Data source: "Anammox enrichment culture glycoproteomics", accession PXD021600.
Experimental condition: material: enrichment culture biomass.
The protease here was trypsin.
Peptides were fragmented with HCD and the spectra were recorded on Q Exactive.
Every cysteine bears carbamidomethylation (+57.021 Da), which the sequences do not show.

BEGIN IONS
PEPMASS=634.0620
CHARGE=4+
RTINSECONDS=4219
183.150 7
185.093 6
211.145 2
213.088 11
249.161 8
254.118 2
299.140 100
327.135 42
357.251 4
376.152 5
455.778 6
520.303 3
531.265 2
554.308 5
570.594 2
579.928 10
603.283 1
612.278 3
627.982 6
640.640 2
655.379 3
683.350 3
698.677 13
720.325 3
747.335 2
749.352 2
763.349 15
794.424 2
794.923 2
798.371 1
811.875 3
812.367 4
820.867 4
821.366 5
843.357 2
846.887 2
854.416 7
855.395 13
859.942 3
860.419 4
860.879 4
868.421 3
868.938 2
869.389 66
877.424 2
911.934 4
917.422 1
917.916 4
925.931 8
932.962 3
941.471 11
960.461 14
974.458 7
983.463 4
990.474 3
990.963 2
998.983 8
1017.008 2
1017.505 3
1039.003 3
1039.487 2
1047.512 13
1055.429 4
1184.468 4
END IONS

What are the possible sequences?
YYIPDYMYNRDEVRPSNPIK
Match probability: 0.99
Runners-up: -

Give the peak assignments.
357.25 [y3], 655.38 [y6], 455.78 [y8^2+], 520.30 [y9^2+], 794.42 [y13^2+], 859.94 [y14^2+], 941.47 [y15^2+], 627.98 [y15^3+], 998.98 [y16^2+], 1047.51 [y17^2+], 698.68 [y17^3+], 327.14 [b2], 932.96 [y15-NH3^2+], 990.47 [y16-NH3^2+], 1039.00 [y17-NH3^2+], 299.14 [a2], 183.15 [IP-CO internal], 185.09 [PS internal], 211.15 [IP internal], 213.09 [PD internal], 376.15 [PDY internal], 794.92 [y13^2+ isotope]